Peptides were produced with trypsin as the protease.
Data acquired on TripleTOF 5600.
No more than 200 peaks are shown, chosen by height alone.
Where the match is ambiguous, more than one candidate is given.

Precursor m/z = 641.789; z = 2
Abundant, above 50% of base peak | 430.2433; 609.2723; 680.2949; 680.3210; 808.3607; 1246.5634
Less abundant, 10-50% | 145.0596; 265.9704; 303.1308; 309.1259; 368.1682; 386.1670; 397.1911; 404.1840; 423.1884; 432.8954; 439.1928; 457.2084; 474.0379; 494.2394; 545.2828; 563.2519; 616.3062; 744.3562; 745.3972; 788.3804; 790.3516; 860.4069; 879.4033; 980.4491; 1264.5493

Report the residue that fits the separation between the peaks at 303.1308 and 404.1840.
The two peaks differ by 101.0532; this matches threonine (T), residue mass 101.0477.

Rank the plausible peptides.
ASGSTAQAN(+0.98)AM(+15.99)TR (prob. 99%)

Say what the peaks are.
145.0596 is int SG; 303.1308 is b(4); 386.1670 is b(5)-H2O; 404.1840 is b(5); 430.2433 is y(4)-CH4SO; 457.2084 is b(6)-H2O; 494.2394 is y(4); 609.2723 is y(5); 616.3062 is y(6)-CH4SO; 680.2949 is y(6); 790.3516 is y(7)-H2O; 808.3607 is y(7); 879.4033 is y(8); 980.4491 is y(9)

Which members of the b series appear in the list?
b4 and b5.

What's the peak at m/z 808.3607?
The ion y(7) accounts for m/z 808.3607: the last 7 residues (QANAMTR), charge 1+.

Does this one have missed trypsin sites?
Zero.